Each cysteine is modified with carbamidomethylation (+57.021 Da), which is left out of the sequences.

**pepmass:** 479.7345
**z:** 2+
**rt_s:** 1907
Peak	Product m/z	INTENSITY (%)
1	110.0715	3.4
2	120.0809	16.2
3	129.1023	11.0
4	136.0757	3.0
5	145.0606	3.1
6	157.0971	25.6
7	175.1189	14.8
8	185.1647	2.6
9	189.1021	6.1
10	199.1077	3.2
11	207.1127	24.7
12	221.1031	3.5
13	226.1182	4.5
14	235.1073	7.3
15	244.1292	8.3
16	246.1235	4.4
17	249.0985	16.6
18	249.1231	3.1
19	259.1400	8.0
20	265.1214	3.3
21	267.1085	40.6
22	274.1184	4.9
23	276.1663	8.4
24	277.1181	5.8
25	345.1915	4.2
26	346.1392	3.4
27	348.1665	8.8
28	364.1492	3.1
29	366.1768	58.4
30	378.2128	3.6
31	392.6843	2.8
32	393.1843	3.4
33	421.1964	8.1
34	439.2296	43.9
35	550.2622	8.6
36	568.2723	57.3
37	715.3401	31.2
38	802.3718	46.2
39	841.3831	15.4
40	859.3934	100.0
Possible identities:
* VGSFEYTR	99%
Chemical formula: C43H63N11O14 | Monoisotopic mass: 957.4556 Da | Error: -1.2 ppm | From protein: Geranylgeranyl pyrophosphate synthase (GGPS1, O95749) | Order not fixed by the main ion series: none
Assigned peaks: 120.0809: imm. F, 129.1023: a2, 136.0757: imm. Y, 145.0606: int. GS, 157.0971: b2, 175.1189: y1, 207.1127: int. SF-CO, 226.1182: b3-H2O, 235.1073: int. SF, 244.1292: b3, 249.1231: int. FE-CO, 259.1400: y2-NH3, 276.1663: y2, 277.1181: int. FE, 346.1392: int. SFE-H2O, 364.1492: int. SFE, 392.6843: y6-H2O++, 421.1964: y7-H2O++, 439.2296: y3, 550.2622: y4-H2O, 568.2723: y4, 715.3401: y5, 802.3718: y6, 841.3831: y7-H2O, 859.3934: y7

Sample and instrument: Organism of origin: Homo sapiens. Fragmentation used: HCD.